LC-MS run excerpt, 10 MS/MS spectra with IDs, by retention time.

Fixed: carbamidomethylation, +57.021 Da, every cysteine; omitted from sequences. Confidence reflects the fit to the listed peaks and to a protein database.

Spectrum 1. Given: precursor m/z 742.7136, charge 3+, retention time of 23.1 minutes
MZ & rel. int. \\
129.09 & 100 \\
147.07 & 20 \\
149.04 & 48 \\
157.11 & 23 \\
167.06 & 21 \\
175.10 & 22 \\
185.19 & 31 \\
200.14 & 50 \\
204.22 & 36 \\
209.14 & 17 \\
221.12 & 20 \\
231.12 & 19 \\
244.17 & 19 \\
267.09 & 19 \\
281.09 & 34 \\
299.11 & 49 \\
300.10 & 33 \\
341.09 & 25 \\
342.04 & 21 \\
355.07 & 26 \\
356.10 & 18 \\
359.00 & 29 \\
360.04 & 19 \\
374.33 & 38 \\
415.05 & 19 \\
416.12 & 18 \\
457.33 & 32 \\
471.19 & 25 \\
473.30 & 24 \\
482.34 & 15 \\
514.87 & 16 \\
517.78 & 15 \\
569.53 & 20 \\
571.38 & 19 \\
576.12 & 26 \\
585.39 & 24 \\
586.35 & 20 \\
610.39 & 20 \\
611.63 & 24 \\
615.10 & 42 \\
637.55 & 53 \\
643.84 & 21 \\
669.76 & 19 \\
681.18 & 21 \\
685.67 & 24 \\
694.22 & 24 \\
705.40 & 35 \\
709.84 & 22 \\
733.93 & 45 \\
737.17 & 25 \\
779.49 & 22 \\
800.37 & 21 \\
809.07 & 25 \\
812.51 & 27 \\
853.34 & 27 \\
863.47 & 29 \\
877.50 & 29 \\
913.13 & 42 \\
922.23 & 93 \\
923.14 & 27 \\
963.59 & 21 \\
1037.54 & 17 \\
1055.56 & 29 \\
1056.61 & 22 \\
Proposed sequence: IAAKHEELAAHDQSDHVGLGK [near certain]
Calculated mass: 2225.1189 Da; Cleavages seen: 16 of 20; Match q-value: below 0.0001; Residues the ladder does not order: A3-K4, L8-A9, S14-D15
Ion assignments:
y1 147.07
a2 157.11
b2 185.19
y2 204.22
y4 374.33
y5 473.30
b9^2 482.34
b10^2 517.78
y6 610.39
y17^3 615.10
b18^3 637.55
b12^2 643.84
y20^3 705.40
b7 779.49
b15^2 809.07
y8 812.51
y16^2 853.34
b16^2 877.50
y17^2 922.23
b9 963.59
y10-18 1037.54
y10 1055.56
y10 13C 1056.61

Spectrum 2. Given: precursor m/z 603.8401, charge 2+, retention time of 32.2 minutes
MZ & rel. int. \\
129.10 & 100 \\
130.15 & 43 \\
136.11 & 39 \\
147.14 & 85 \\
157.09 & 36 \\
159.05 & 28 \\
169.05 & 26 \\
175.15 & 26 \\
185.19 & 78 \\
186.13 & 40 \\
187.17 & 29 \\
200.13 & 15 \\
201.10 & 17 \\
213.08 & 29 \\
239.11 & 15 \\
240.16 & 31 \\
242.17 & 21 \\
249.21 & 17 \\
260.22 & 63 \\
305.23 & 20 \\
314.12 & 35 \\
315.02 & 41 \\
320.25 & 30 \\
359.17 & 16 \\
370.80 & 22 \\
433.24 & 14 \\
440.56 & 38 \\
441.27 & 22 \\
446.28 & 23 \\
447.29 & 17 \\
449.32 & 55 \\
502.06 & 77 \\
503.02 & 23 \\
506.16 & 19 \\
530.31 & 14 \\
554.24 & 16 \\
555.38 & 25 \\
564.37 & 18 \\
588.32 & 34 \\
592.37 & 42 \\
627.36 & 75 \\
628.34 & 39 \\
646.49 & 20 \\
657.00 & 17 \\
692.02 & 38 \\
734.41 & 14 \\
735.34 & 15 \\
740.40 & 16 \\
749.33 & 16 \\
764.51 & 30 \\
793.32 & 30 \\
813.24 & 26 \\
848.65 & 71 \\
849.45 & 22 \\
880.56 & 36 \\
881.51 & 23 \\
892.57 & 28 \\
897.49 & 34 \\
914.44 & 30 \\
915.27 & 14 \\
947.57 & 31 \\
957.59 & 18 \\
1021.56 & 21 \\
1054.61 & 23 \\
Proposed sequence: GEQKEYLVLK [near certain]
Calculated mass: 1205.6656 Da; Cleavages seen: 6 of 9; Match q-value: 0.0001; Protein's organism: Mycolicibacterium smegmatis; Residues the ladder does not order: G1-Q3, E5-Y6
Ion assignments:
y1-18 129.10
Y immonium 136.11
y1 147.14
a2 159.05
b2-18 169.05
y2-18 242.17
y2 260.22
b3 315.02
y3 359.17
b5-18 554.24
b5-17 555.38
b6 735.34
y6 764.51
y7 892.57
b8 947.57

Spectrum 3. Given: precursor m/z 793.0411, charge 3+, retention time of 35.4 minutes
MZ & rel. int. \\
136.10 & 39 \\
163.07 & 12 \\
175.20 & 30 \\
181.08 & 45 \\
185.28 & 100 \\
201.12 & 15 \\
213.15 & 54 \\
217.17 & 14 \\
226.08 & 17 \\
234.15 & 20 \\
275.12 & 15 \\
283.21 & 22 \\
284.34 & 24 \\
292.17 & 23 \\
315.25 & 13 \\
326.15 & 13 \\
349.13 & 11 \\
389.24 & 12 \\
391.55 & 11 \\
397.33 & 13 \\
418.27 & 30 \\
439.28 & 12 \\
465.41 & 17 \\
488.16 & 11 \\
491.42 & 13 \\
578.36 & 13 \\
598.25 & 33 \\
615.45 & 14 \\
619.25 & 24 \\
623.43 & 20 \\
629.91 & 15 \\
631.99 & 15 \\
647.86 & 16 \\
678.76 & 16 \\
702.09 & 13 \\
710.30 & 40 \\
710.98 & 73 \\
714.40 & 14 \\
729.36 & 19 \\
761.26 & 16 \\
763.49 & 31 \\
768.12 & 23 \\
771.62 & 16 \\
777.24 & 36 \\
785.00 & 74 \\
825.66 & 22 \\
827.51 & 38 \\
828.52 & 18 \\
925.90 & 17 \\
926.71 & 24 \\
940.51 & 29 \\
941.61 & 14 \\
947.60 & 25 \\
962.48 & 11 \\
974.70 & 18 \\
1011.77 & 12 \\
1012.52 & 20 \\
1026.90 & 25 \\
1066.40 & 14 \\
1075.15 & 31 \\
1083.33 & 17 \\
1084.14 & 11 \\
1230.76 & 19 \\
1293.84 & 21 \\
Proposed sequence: IVLSNSNDDPEGACKPFDKDR [very likely]
Calculated mass: 2376.1016 Da; Cleavages seen: 9 of 20; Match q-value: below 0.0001; Protein's organism: Mycolicibacterium smegmatis; Residues the ladder does not order: I1-V2, S4-N5, S6-N7, P10-K15, P16-D18, K19-D20
Ion assignments:
y1 175.20
a2 185.28
b2 213.15
b3 326.15
y6^2 389.24
y3 418.27
b13-18^2 647.86
y12^2 710.30
y13^2 768.12
y6 777.24
y14^2 825.66
y16^2 925.90
b9-18 940.51
b9-18 13C 941.61
y18^2 1026.90
y19^2 1083.33

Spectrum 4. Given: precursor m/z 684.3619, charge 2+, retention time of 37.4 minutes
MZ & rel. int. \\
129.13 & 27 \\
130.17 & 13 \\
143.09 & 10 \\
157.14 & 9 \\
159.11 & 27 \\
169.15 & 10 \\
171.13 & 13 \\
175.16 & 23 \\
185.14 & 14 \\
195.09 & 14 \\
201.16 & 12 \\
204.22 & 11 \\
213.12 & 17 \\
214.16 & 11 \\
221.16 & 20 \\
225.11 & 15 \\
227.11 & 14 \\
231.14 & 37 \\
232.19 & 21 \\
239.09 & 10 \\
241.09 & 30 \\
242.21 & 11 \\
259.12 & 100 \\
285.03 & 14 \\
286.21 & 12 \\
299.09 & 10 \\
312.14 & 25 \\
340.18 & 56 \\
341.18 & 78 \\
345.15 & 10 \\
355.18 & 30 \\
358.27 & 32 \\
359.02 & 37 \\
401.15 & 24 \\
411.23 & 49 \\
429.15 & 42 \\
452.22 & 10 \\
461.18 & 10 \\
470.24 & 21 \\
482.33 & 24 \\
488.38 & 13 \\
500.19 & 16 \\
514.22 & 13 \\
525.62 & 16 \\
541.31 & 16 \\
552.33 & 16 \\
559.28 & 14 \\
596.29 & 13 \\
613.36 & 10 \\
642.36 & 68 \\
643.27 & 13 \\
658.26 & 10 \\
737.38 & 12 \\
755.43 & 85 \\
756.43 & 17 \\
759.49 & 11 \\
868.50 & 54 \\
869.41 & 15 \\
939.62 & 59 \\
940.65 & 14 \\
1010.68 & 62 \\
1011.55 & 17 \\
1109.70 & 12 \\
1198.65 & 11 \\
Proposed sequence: EEVAAIITAEHGK [near certain]
Calculated mass: 1366.7092 Da; Cleavages seen: 10 of 12; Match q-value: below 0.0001; Protein's organism: Mycolicibacterium smegmatis; Residues the ladder does not order: G12-K13
Ion assignments:
y1-18 129.13
y2 204.22
a2 231.14
b2-18 241.09
b2 259.12
b3-18 340.18
y3 341.18
b3 358.27
a4 401.15
b4-18 411.23
b4 429.15
y4-18 452.22
y4 470.24
b5-18 482.33
b5 500.19
y5 541.31
b6 613.36
y6 642.36
y6 13C 643.27
y7-18 737.38
y7 755.43
y7 13C 756.43
y8 868.50
y8 13C 869.41
y9 939.62
y9 13C 940.65
y10 1010.68
y10 13C 1011.55
y11 1109.70

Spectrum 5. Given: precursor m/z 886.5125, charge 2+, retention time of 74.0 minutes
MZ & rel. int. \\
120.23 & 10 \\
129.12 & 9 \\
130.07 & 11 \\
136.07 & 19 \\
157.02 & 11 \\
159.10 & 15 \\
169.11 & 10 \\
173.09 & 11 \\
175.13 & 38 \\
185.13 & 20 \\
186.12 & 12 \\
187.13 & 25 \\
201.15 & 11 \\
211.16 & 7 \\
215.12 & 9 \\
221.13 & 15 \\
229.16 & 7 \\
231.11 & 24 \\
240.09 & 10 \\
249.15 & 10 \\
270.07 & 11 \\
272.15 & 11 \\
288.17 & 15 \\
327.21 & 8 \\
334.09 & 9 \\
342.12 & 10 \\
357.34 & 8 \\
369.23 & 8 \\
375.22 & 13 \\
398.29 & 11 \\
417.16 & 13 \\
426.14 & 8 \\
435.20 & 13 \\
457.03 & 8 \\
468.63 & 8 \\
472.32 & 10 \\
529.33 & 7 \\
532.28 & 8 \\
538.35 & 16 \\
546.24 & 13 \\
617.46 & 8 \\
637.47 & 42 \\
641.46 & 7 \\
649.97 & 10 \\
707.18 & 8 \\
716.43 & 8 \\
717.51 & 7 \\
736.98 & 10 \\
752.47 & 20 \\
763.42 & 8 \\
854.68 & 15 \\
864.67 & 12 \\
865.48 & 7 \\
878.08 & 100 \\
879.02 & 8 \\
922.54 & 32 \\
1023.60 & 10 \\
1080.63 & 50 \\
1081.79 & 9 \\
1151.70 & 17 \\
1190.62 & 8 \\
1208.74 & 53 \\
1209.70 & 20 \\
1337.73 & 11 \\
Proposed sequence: RLGFLEAQGGGTILLAR [very likely]
Calculated mass: 1771.0105 Da; Cleavages seen: 6 of 16; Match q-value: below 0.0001; Protein's organism: Mycolicibacterium smegmatis; Residues the ladder does not order: R1-L2, L5-E6, A7-I13, L14-A16
Ion assignments:
F immonium 120.23
a1 129.12
y1-18 157.02
y1 175.13
y2-17 229.16
b2 270.07
b3 327.21
y3-17 342.12
y4 472.32
y13^2 649.97
b6 716.43

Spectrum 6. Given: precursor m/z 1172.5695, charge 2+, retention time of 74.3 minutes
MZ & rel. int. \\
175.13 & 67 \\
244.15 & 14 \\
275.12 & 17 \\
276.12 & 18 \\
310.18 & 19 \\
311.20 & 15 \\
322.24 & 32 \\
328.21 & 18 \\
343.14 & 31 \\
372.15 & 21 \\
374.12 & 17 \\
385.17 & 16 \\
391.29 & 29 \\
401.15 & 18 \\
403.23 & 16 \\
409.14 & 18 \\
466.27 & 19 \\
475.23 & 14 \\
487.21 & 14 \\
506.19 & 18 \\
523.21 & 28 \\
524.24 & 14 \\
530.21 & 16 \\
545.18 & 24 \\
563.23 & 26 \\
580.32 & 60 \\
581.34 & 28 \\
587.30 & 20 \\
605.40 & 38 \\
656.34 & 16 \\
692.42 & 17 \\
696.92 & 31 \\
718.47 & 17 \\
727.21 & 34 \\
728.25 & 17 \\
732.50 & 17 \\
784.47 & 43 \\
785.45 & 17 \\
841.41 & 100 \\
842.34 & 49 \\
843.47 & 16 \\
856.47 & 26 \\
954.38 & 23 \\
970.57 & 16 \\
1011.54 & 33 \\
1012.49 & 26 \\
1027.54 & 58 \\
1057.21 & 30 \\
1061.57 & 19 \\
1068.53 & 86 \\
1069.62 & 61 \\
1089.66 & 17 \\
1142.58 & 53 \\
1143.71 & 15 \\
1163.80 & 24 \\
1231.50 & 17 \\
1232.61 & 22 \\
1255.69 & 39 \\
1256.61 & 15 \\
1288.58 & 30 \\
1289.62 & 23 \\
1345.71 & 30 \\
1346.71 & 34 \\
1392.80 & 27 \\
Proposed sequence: VDQFDIYAHLDGGGPSGQAGALR [near certain]
Calculated mass: 2343.1244 Da; Cleavages seen: 12 of 22; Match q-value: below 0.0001; Protein's organism: Mycolicibacterium smegmatis; Residues the ladder does not order: V1-Q3, F4-D5, P15-Q18, A19-L22
Ion assignments:
y1 175.13
b3 343.14
y5 487.21
b5-18 587.30
b5 605.40
y15^2 696.92
b6 718.47
y16^2 732.50
y9 856.47
y11 970.57
y12 1027.54
a9 1061.57
b9 1089.66
y13 1142.58
y13 13C 1143.71
precursor-18^2 1163.80
y14 1255.69
y14 13C 1256.61
y15 1392.80

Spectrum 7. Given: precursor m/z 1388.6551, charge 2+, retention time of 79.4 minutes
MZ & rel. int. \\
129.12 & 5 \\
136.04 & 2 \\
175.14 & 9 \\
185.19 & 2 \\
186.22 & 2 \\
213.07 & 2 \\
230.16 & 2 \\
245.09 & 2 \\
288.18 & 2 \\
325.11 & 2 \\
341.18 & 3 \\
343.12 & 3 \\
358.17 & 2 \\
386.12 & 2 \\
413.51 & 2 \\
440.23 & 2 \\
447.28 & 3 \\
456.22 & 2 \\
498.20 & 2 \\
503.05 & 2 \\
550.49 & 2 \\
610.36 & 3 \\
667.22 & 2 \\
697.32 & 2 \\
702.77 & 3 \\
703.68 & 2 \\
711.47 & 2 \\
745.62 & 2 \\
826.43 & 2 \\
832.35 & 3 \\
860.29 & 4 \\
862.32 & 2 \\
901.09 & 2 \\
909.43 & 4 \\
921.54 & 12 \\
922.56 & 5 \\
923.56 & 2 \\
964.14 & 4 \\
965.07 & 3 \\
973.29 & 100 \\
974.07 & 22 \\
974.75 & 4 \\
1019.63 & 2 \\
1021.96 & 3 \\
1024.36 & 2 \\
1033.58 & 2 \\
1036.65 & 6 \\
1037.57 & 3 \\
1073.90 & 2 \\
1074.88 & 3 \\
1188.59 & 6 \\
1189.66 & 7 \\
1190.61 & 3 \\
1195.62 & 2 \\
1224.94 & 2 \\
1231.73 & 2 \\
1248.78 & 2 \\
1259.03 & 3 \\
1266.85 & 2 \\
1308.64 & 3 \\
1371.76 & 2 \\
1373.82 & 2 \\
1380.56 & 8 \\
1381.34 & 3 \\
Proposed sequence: MLMNNLDPENAERPDDLVVYGGTGR [very likely]
Calculated mass: 2775.2956 Da; Cleavages seen: 8 of 24; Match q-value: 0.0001; Protein's organism: Mycolicibacterium smegmatis; Residues the ladder does not order: M1-L2, M3-D7, P8-R13, P14-D15, L17-V19, G21-G24
Ion assignments:
y1 175.14
b2 245.09
b3-18 358.17
y5 447.28
y6 610.36
b7 832.35
y9 921.54
y9 13C 922.56
y18^2 973.29
y10-17 1019.63
y10 1036.65
y10 13C 1037.57
y12 1248.78
precursor-17^2 1380.56

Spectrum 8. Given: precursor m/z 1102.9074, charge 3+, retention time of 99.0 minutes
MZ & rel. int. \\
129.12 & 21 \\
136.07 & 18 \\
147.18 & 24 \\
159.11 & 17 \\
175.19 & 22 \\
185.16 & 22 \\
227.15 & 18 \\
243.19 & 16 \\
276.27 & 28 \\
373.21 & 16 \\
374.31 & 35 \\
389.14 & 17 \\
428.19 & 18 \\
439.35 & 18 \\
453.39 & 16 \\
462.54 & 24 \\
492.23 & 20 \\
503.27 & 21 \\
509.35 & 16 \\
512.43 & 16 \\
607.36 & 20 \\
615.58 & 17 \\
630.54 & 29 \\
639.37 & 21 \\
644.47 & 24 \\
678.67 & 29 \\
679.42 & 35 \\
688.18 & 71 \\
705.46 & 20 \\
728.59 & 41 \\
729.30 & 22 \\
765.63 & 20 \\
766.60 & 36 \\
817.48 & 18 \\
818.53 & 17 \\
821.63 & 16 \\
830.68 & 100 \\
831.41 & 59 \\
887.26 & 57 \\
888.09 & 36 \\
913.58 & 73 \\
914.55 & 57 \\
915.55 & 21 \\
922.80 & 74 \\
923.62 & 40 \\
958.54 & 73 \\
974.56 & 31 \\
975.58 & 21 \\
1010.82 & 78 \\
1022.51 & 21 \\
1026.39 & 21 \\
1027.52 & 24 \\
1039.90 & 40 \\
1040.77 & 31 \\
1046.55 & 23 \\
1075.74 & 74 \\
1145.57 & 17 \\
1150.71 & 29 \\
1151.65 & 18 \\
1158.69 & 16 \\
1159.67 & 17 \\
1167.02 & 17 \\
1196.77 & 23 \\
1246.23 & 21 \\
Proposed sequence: RGHSAAETIVAGHSVGEIAAYAIAGVISADDAVK [near certain]
Calculated mass: 3305.7004 Da; Cleavages seen: 15 of 33; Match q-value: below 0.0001; Protein's organism: Mycolicibacterium smegmatis; Residues the ladder does not order: R1-A5, A6-I9, A11-G12, V15-E17, I23-A24, G25-I27, S28-V33
Ion assignments:
a1 or y1-18 129.12
Y immonium 136.07
y1 147.18
b9^2 462.54
b5 509.35
y13^2 or b19^3 615.58
b20^3 639.37
b13^2 644.47
b14^2 688.18
y7 705.46
b17-18^2 821.63
b17^2 830.68
b18^2 887.26
b19-18^2 913.58
b19^2 922.80
y10 974.56
y10 13C 975.58
y21^2 1010.82
b10 1022.51
y11-18 1027.52
b21^2 1039.90
b12 1150.71
b12 13C 1151.65
y12 1158.69

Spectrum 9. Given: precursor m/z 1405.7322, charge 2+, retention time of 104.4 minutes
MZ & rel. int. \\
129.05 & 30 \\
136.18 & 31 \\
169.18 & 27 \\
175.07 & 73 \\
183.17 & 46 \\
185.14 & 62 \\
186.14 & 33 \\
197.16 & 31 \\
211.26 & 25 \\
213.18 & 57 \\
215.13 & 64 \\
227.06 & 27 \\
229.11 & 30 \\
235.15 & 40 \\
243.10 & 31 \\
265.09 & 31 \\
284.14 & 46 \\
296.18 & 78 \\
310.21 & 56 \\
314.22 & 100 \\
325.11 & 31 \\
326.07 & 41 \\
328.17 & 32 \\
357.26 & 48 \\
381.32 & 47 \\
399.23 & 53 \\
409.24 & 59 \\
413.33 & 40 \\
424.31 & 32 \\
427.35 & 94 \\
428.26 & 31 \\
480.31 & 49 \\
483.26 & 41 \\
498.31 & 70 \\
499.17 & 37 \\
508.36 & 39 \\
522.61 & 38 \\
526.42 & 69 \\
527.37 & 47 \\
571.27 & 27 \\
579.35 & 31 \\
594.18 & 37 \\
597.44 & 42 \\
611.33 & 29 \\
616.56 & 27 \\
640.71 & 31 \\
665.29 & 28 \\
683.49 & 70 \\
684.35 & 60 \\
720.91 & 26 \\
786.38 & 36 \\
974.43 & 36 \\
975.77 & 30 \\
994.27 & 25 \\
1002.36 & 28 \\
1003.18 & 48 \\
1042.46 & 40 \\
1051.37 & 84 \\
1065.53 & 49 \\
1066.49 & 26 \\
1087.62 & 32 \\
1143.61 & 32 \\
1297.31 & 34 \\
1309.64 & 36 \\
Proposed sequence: VLTLVIAPHTEDLVEDSIEAANFASR [very likely]
Calculated mass: 2809.4498 Da; Cleavages seen: 11 of 25; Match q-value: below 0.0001; Protein's organism: Mycolicibacterium smegmatis; Residues the ladder does not order: V1-L2, I6-P8, H9-V14, E15-D16, S17-A20, F23-S25
Ion assignments:
y1 175.07
a2 185.14
b2 213.18
b3-18 296.18
b3 314.22
b4 427.35
b4 13C 428.26
y4 480.31
b5-18 508.36
b5 526.42
y5 594.18
a6 611.33
y6 665.29
y18^2 1002.36
y10 1065.53
y10 13C 1066.49
y12 1309.64

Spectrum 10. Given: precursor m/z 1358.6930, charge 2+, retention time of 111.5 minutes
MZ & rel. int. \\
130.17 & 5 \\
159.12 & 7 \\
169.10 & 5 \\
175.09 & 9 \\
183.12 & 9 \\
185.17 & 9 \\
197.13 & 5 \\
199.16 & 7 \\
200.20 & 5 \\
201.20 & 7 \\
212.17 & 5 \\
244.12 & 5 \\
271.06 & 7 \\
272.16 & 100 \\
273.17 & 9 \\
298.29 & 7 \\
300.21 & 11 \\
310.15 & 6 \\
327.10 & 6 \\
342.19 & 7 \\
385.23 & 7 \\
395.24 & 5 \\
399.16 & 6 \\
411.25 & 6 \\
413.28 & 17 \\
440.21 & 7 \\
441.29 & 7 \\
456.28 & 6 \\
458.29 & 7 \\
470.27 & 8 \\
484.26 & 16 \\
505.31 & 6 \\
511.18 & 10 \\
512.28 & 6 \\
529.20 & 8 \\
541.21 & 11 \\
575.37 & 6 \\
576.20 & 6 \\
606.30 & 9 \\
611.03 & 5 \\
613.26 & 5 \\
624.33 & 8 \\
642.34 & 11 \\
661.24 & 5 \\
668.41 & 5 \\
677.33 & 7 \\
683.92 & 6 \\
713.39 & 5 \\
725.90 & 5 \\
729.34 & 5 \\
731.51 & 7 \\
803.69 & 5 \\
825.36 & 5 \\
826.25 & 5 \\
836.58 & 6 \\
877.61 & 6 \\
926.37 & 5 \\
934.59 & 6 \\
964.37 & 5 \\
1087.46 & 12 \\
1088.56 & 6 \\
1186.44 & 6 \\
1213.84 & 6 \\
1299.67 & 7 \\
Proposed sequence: GTADLLAYAGAGADAVLVGEGLVTSGDPR [very likely]
Calculated mass: 2715.3715 Da; Cleavages seen: 7 of 28; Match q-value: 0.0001; Protein's organism: Mycolicibacterium smegmatis; Residues the ladder does not order: G1-T2, A3-L5, L6-A7, Y8-V16, L17-V18, G19-D27
Ion assignments:
b2 159.12
y1 175.09
b3-18 212.17
y2 272.16
b4-18 327.10
b5-18 440.21
b5 458.29
b7-18 624.33
b7 642.34
y7-18 713.39
y11 1087.46
y11 13C 1088.56
y13 1299.67

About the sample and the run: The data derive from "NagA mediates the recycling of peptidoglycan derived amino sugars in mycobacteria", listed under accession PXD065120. Source organism: Mycolicibacterium smegmatis. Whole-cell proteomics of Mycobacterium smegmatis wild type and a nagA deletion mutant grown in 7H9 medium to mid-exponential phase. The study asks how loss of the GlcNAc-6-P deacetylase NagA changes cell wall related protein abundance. Digestion was done with trypsin. The measurements were made on Orbitrap Fusion. Expect fragment mass errors of up to 0.5 m/z.